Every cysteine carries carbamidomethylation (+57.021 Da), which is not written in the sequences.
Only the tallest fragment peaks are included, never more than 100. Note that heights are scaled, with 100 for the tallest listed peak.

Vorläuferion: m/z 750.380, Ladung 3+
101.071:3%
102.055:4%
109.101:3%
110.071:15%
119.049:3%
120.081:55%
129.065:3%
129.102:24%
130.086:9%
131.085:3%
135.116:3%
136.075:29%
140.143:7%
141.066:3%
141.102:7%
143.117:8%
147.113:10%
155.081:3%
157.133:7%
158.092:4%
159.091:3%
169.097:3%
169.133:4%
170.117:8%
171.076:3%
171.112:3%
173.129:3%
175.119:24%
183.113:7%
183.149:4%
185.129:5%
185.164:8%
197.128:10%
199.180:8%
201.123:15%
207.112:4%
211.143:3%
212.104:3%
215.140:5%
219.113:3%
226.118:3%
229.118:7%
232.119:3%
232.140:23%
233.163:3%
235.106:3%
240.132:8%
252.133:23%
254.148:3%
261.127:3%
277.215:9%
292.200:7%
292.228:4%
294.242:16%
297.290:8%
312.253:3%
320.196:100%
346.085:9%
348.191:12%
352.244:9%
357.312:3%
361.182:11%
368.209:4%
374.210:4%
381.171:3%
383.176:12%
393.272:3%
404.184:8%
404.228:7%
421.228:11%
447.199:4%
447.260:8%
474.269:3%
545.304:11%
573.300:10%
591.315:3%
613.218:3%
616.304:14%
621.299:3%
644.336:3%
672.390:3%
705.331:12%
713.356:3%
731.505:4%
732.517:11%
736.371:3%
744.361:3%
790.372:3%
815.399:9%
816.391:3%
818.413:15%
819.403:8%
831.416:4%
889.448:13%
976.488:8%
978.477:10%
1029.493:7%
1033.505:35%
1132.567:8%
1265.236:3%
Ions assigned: 175.119 (y1 +R); 232.140 (y2 +G); 361.182 (y3 +E); 474.269 (y4 +L); 545.304 (y5 +A); 705.331 (y6 +C); 818.413 (y7 +L); 889.448 (y8 +A); 976.488 (y9 +S); 1033.505 (y10 +G); 1132.567 (y11 +V); 158.092 (y1-NH3); 1029.493 (b20-NH3 2+); 744.361 (precursor-H2O 3+); 102.055 (E immonium); 136.075 (Y immonium)
Candidates:
- (+43.01)-GYKGEETPVIVGSALCALEGR | 0.99
Mods: carbamylation on the N-terminus | Calculated mass: 2248.1158 Da | Bond coverage: 11 of 20 | Source protein: Elongation factor Tu, mitochondrial (TUFM, P49411) | Organism: Homo sapiens | Observed mass: 2248.118 Da | Stretches of unproven order: G1-I10

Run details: Taxonomy: Homo sapiens. Experimental condition: strain: HUVEC (primary human umbilical vein endothelial cells); material: endothelial cells; treatment: interleukin 1-beta; extract: cytoplasmic fraction; method: Q Exactive, data-dependent acquisition, label-free. Fragmentation was carried out by HCD.